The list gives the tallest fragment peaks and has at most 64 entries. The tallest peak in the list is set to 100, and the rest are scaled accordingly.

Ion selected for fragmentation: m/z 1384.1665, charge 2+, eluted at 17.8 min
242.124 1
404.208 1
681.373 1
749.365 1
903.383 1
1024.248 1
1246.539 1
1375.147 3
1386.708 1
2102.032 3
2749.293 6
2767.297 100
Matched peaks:
| m/z | ion |
|---|---|
| 749.365 | y7 |
| 1375.147 | precursor-18^2+ |
| 2102.032 | y21 |
| 2767.297 | precursor |
Candidate: QFQFDGPPPQAGTIYAGGWSITDDAK (60%)
Measured neutral mass: 2766.318 Da

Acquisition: The peptides come from proteins digested with trypsin. Fragmentation: CID; instrument: autoflex.